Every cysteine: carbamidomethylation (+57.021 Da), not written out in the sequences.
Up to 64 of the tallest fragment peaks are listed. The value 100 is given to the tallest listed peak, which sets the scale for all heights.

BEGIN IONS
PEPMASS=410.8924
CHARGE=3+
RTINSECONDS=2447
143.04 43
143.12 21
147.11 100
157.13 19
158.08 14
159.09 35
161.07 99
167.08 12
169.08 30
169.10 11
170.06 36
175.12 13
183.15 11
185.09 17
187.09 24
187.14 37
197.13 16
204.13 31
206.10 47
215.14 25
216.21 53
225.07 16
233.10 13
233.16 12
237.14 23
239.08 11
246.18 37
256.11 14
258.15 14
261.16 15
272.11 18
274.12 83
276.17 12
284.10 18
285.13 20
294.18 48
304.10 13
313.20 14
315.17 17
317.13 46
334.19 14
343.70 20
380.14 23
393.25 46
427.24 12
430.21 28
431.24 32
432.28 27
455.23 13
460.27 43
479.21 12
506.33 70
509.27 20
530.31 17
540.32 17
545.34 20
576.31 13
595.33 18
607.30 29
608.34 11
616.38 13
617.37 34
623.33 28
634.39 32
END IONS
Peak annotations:
* 147.11 = y1 +K
* 294.18 = y2 +F
* 509.27 = y4 +NT
* 608.34 = y5 +V
* 313.20 = b3 +RVG
* 460.27 = b4 +F
* 623.33 = b5 +Y
* 276.17 = y2-H2O
* 595.33 = a5
Ranked matches:
#1 RVGFYVNTFK 99%
Mods: none | Molecular formula: C59H87N15O14 | Monoisotopic mass: 1229.6557 Da | Precursor error: -0.3 ppm | Explained intensity: 17% | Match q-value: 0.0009 | Neutral mass: 1229.655 Da

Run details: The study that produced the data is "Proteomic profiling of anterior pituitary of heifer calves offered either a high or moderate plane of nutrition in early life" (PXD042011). The material is from Bos taurus. Digested with trypsin. Mass spectrometer Q Exactive HF, fragmentation HCD.